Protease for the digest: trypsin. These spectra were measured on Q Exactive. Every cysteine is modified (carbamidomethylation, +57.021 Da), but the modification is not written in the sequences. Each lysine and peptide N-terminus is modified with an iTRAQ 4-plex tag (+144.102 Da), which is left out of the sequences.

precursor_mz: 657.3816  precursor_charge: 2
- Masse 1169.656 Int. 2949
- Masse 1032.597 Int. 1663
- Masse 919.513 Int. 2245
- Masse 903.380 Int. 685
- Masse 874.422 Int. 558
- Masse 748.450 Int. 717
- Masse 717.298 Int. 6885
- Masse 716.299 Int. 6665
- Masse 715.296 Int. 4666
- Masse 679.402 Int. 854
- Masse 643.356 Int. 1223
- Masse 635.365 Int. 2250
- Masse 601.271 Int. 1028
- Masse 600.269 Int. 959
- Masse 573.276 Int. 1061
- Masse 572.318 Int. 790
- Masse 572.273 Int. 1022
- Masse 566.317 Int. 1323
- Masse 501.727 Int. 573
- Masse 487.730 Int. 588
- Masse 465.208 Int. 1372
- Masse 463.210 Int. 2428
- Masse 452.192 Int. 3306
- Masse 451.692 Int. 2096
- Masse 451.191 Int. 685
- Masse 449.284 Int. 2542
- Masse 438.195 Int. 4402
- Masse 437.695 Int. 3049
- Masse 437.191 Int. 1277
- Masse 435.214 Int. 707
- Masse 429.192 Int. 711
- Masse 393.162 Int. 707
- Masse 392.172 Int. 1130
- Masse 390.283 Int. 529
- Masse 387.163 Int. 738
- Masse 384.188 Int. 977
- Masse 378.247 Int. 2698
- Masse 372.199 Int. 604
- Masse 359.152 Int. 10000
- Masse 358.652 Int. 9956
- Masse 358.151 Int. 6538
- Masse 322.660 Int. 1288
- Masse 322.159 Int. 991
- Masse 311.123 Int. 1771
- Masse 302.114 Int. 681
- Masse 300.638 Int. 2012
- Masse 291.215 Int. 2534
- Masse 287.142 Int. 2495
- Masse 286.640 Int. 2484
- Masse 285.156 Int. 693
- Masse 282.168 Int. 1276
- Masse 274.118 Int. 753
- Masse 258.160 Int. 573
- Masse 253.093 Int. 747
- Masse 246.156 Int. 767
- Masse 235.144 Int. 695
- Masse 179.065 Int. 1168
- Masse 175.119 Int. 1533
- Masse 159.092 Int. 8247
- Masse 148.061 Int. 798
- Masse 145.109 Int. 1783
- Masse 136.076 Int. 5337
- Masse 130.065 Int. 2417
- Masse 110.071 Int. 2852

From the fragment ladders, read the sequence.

A neutral mass of 1312.749 Da follows from the precursor at m/z 657.3816 with charge 2+.

Series: y; read from: C-terminus; start: water plus a proton (19.018):
y1 291.215: +272.197 = K(+144.10)
y2 378.247: +87.032 = S
y3 449.284: +71.037 = A
y4 635.365: +186.081 = W
y5 748.450: +113.085 = L/I
y7 919.513: +171.063 = possibly G + N (order not shown)
y8 1032.597: +113.084 = L/I
Last y ion to MH+: 281.16 = H with the terminal +144.10

From a start of one proton (1.007), the b ions read from the N-terminal end:
b1 282.168: +281.161 = H with the terminal +144.10
b ion 566.317: +284.149 = possibly Q + R (order not shown)
b ion 679.402: +113.085 = L/I

Putting the steps together: HL{171.063}LWASK. This is not a full sequence. Mass does not tell L from I, so L stands for either.

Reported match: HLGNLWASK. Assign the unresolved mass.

171.063 Da is GN, whose residues add up to 171.064.
Calculated mass 1312.750 Da; observed 1312.749 Da.

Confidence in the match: confident
Annotation: 110.071 -> H immonium, 145.109 -> whole tag, 159.092 -> W immonium, 282.168 -> b1, 285.156 -> int(LGN), 291.215 -> y1, 378.247 -> y2, 449.284 -> y3, 566.317 -> b4, 635.365 -> y4, 679.402 -> b5, 748.450 -> y5, 919.513 -> y7, 1032.597 -> y8